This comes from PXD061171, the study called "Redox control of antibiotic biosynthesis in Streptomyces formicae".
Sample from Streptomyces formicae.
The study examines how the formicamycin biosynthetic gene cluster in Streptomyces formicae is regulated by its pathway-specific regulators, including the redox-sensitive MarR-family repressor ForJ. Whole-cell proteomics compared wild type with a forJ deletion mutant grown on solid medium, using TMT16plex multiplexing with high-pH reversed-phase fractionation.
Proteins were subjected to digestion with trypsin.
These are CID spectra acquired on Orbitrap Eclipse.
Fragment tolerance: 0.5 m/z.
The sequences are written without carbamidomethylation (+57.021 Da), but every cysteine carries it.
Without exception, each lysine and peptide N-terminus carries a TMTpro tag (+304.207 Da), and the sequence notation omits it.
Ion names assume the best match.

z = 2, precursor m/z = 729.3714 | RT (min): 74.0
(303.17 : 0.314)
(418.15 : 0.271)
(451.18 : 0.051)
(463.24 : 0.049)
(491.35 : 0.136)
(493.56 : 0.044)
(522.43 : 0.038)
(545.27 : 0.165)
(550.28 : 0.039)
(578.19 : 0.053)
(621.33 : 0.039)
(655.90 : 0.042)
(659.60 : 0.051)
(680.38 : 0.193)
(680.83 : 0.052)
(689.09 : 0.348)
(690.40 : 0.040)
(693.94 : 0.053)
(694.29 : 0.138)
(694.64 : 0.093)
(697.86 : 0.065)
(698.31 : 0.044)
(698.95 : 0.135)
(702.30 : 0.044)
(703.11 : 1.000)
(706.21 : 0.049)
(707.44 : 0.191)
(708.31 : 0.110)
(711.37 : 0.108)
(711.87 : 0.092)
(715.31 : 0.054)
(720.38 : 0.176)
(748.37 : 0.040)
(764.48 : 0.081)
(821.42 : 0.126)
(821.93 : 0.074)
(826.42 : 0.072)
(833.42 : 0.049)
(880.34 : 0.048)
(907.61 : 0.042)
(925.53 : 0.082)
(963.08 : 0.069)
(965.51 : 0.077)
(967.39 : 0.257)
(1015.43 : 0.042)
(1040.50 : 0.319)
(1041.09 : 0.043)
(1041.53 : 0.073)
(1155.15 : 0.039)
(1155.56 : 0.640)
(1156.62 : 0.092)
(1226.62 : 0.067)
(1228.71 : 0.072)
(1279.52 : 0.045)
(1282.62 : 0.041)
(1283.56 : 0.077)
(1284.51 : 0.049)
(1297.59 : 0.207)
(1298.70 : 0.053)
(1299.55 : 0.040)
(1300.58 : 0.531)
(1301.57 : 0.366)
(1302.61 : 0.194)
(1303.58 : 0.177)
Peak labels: 303.17 (y3 +AGR), 418.15 (y4 +D), 880.34 (y8), 967.39 (y9 +S), 491.35 (b1 +W), 826.42 (b4 +SFT), 925.53 (b5 +V), 1040.50 (b6 +D), 1155.56 (b7 +D), 1226.62 (b8 +A), 1283.56 (b9 +G), 715.31 (y7-H2O), 707.44 (b3-H2O), 907.61 (b5-H2O), 463.24 (a1), 550.28 (a2), 720.38 (parent-H2O++), 708.31 (b3-H2O iso1), 1156.62 (b7 iso1), 1284.51 (b9 iso1)
Peptide: WSFTVDDAGR
Assignment confidence: 99%
Modifications: only the fixed ones
Molecular formula: C59[13C]7H97N15[15N]2O20
Precursor mass error: +0.8 ppm
Protein: SnoaL-like domain-containing protein (KY5_2292c, A0A291Q694)
Protein positions: 90-99